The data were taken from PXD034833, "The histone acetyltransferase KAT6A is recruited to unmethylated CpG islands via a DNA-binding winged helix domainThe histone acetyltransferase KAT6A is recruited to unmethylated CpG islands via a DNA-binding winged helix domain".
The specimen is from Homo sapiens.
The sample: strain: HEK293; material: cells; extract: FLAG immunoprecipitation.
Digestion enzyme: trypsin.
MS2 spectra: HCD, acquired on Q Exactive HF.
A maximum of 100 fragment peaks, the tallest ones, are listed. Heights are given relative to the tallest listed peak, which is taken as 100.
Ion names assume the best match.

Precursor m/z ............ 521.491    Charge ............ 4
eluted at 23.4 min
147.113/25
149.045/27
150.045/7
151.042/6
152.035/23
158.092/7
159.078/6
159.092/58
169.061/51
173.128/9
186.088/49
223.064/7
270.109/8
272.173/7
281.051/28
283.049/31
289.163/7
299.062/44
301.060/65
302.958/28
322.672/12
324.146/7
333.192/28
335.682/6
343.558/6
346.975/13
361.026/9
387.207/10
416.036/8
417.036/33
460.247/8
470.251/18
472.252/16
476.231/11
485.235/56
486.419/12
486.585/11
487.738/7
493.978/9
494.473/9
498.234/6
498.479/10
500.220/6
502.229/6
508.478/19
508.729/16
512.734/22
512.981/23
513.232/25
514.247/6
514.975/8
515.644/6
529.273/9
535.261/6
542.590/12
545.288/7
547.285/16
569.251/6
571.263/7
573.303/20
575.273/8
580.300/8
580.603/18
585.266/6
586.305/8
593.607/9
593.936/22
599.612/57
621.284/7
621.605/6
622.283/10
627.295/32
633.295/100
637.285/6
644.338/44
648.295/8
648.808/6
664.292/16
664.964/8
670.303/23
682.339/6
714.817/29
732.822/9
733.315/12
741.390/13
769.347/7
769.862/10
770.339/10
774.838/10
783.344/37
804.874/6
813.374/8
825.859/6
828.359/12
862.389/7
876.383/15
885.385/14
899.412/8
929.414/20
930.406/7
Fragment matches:
633.295	y18+++
159.092	immonium W
599.612	y17+++
485.235	y8++
169.061	b2-NH3
186.088	b2
333.192	y2
147.113	y1
580.603	y16+++
470.251	y3
741.390	y5
542.590	y15+++
828.359	b9-NH3
476.231	y8-H2O++
769.862	y14++
648.295	y12++
813.374	y15++
270.109	b3-NH3
158.092	a2
571.263	y10++
804.874	y15-NH3++
Best hit: GQTGNSSRGPGDGGNRDHWK
Posterior probability: 0.99
Modifications: none
Molecular formula: C83H127N33O31
Matched intensity: 34%
Bonds covered: 12 of 19
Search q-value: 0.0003
From protein: Eukaryotic translation initiation factor 4B (EIF4B, P23588)
Position in protein: 538-557
Taxon: Homo sapiens
Precursor neutral mass: 2081.935 Da